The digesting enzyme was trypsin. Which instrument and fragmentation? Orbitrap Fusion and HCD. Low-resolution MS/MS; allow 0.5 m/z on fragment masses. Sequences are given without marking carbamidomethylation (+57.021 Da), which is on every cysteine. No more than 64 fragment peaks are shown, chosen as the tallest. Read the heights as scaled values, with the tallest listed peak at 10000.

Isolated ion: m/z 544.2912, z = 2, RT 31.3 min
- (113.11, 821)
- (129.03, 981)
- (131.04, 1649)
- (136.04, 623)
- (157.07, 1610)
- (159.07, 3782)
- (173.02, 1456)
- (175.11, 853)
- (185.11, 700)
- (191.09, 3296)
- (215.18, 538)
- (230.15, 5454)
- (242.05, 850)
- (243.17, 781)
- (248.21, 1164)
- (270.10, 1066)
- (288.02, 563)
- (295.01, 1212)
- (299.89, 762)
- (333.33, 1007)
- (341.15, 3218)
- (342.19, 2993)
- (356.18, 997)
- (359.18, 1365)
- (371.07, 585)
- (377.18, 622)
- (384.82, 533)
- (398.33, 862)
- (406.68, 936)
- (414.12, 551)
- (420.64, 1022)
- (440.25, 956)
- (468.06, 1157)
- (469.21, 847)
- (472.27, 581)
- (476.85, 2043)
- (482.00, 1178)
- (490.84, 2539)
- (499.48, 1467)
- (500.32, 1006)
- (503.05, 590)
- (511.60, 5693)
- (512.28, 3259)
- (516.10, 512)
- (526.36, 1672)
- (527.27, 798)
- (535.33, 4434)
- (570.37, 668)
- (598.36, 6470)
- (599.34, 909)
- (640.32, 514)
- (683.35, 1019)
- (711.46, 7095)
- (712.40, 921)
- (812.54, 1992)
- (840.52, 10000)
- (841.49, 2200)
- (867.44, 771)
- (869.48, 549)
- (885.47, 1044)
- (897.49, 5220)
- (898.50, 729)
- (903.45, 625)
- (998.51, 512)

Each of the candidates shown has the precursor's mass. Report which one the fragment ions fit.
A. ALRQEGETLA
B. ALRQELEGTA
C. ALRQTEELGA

Answer B: ALRQELEGTA. Looking at matched b and y ions, we get 9 for A, 16 for B and 7 for C.

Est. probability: 99%
Peak assignments: a2 at 157.07 | y2-H2O at 173.02 | b2 at 185.11 | y2 at 191.09 | y3-H2O at 230.15 | y3 at 248.21 | b3 at 341.15 | y4-H2O at 359.18 | y4 at 377.18 | y5-H2O at 472.27 | prec-H2O++ at 535.33 | a5 at 570.37 | b5 at 598.36 | b5 isotope at 599.34 | b6 at 711.46 | b6 isotope at 712.40 | a7 at 812.54 | b7 at 840.52 | b7 isotope at 841.49 | a8 at 869.48 | y8-H2O at 885.47 | b8 at 897.49 | b8 isotope at 898.50 | y8 at 903.45